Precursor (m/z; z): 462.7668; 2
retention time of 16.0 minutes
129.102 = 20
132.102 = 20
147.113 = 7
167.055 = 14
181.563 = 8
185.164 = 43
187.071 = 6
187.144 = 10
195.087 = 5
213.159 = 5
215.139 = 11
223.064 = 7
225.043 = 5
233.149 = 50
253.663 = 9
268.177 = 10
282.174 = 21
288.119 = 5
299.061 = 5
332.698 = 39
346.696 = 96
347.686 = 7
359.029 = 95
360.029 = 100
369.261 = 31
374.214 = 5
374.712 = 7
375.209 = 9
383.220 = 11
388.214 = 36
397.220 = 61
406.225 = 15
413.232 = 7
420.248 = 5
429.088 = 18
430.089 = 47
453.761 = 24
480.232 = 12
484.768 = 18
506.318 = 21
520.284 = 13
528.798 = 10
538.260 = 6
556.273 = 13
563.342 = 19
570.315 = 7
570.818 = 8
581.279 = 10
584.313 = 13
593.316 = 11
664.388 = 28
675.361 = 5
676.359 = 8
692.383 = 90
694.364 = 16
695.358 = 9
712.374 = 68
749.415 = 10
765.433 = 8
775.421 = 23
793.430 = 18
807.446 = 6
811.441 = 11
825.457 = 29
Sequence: VIRHGETL, 99%
Molecular formula: C40H69N13O12
Precursor mass error: +0.2 ppm
Explained intensity: 59%
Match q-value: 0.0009
Neutral mass: 923.519 Da
Order not fixed by the main ion series: none
Peak assignments:
* 132.102 = y1
* 233.149 = y2
* 556.273 = y5
* 712.374 = y6
* 825.457 = y7
* 413.232 = y7 2+
* 213.159 = b2
* 369.261 = b3
* 506.318 = b4
* 253.663 = b4 2+
* 563.342 = b5
* 282.174 = b5 2+
* 692.383 = b6
* 346.696 = b6 2+
* 793.430 = b7
* 397.220 = b7 2+
* 215.139 = y2-H2O
* 538.260 = y5-H2O
* 694.364 = y6-H2O
* 347.686 = y6-H2O 2+
* 807.446 = y7-H2O
* 675.361 = b6-NH3
* 775.421 = b7-H2O
* 388.214 = b7-H2O 2+
* 185.164 = a2
* 664.388 = a6
* 765.433 = a7
* 453.761 = p-H2O 2+
* 187.071 = int GE
* 195.087 = int HG
* 288.119 = int GET
* 480.232 = int RHGE

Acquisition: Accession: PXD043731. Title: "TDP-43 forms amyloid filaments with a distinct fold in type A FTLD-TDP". The biological source of the sample is Homo sapiens. Sarkosyl-insoluble, pronase-treated TDP-43 filaments dissolved in HFIP, reduced, alkylated, chymotrypsin-digested, STAGE-tip fractionated; nanoLC C18 (HSS T3) on Orbitrap Eclipse, DDA HCD MS2. Cleaved with chymotrypsin. Spectra from Orbitrap Eclipse, fragmentation method HCD.